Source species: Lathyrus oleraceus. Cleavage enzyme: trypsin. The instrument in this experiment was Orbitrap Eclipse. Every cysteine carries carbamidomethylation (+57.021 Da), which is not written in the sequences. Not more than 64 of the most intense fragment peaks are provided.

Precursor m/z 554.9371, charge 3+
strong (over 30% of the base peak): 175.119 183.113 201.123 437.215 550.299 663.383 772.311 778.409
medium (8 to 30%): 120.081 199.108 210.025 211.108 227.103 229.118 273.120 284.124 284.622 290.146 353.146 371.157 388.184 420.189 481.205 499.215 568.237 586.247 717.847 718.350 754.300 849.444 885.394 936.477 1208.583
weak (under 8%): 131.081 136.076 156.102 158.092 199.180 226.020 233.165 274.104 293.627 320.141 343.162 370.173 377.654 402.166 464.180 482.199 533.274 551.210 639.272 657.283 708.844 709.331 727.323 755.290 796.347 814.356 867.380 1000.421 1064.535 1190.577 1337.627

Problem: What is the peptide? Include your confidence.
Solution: EVPEGSQSADLLFDR
ID confidence: 0.99

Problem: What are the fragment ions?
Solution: 437.215 is y3+ | 550.299 is y4+ | 201.123 is a2+ | 778.409 is y6+ | 663.383 is y5+ | 175.119 is y1+ | 936.477 is y8+ | 227.103 is int(PE) | 849.444 is y7+ | 499.215 is int(PEGSQ) | 284.124 is int(PEG) | 229.118 is b2+ | 199.108 is int(PE-CO) | 1208.583 is y11+ | 371.157 is int(PEGS) | 718.350 is y13++ M+1 | 290.146 is y2+ | 586.247 is int(PEGSQS) | 717.847 is y13++ | 120.081 is immonium F | 885.394 is b9+ | 211.108 is b2-H2O+ | 273.120 is y2-NH3+ | 420.189 is y3-NH3+ | 274.104 is int(EGS) | 709.331 is y13-NH3++ | 1000.421 is b10+ | 796.347 is b8-H2O+ | 727.323 is b7+ | 1337.627 is y12+ | 533.274 is y4-NH3+ | 708.844 is y13-H2O++ | 867.380 is b9-H2O+ | 158.092 is y1-NH3+ | 1064.535 is y9+ | 814.356 is b8+ | 1190.577 is y11-H2O+

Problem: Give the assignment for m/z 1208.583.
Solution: The peak at m/z 1208.583 is the ion y11+, which here means the last 11 residues (GSQSADLLFDR), charge 1+.

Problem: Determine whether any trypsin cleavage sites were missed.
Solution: There are none.